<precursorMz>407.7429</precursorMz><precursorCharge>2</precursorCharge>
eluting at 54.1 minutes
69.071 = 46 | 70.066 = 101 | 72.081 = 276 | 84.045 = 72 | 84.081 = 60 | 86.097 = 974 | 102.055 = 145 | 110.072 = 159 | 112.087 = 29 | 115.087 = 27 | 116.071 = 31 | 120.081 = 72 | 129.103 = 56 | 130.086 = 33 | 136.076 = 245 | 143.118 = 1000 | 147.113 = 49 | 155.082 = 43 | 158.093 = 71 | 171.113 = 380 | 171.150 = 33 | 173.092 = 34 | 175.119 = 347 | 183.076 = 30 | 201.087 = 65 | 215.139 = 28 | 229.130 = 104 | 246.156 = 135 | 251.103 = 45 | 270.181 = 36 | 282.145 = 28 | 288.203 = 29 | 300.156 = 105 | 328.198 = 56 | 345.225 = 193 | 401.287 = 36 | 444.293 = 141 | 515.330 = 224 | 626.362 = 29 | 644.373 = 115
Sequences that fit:
1. GLEAVVAR: 99%
Modified residues: none
Formula: C35H63N11O11
Explained intensity: 81%
Backbone bonds with an ion: 6 of 7
Measured neutral mass: 813.471 Da
Marked peaks:
143.118	a2
86.097	L/I immonium
171.113	b2
175.119	y1
72.081	V immonium
515.330	y5
345.225	y3
102.055	E immonium
444.293	y4
246.156	y2
644.373	y6
300.156	b3
229.130	y2-NH3
84.045	E-H2O immonium
158.093	y1-NH3
201.087	internal EA
328.198	y3-NH3
270.181	internal AVV
173.092	internal EA-CO
183.076	internal EA-H2O
626.362	y6-H2O
112.087	R-NH3 immonium
282.145	b3-H2O

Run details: Source organism: Staphylococcus aureus. Recorded for this sample: strain: SA191REV (sequence type 239); material: cells; medium: LB. Proteins were cut into peptides with trypsin. The instrument used was Q Exactive HF.